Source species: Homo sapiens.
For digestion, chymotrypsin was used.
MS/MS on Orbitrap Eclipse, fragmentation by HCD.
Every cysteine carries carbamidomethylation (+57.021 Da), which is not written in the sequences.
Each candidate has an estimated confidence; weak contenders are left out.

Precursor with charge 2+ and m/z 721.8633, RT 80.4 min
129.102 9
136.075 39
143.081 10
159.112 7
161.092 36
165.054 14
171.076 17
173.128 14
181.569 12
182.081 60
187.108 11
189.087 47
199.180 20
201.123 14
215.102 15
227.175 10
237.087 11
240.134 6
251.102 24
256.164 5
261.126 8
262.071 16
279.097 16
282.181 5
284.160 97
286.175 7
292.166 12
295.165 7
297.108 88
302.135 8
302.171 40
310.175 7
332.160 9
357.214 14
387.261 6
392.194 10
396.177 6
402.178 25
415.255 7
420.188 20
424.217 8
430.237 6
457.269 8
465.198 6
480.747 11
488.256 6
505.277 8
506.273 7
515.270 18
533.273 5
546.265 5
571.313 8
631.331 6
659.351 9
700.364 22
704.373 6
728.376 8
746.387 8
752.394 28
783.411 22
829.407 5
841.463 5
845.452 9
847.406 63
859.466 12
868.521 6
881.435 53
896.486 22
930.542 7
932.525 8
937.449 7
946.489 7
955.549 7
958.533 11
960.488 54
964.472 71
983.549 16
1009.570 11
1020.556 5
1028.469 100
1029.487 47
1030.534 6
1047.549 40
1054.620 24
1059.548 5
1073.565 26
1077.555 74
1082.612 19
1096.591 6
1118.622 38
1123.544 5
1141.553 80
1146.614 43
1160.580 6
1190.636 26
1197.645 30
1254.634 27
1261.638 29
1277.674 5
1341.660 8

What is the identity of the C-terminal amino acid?
It is tyrosine (Y).

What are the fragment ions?
182.08 (y1), 297.11 (y2), 396.18 (y3), 752.39 (y6), 881.44 (y7), 1028.47 (y8), 1141.55 (y9), 1254.63 (y10), 1341.66 (y11), 189.09 (b2), 302.17 (b3), 415.26 (b4), 424.22 (b7^2), 1047.55 (b9), 1146.61 (b10), 1261.64 (b11), 631.33 (b11^2), 279.10 (y2-H2O), 465.20 (y4-H2O), 964.47 (y8-CH4SO), 1077.56 (y9-CH4SO), 1123.54 (y9-H2O), 1190.64 (y10-CH4SO), 1277.67 (y11-CH4SO), 171.08 (b2-H2O), 284.16 (b3-H2O), 983.55 (b9-CH4SO), 1030.53 (b9-NH3), 515.27 (b9-H2O^2), 1082.61 (b10-CH4SO), 1197.65 (b11-CH4SO), 161.09 (a2), 387.26 (a4), 1118.62 (a10), 159.11 (internal-SV-CO), 173.13 (internal-SL-CO), 187.11 (internal-SV), 199.18 (internal-LL-CO), 201.12 (internal-SL), 215.10 (internal-VD), 227.18 (internal-LL), 261.13 (internal-LM(ox)), 302.14 (internal-SVD), 546.27 (internal-LM(ox)ER), 136.08 (imm Y)

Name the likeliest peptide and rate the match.
TSLLM(ox)ERLSVDY 0.99

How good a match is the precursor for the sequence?
Calc. m/z 721.8634, error -0.2 ppm.

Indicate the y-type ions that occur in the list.
y1, y2, y3, y6, y7, y8, y9, y10 and y11.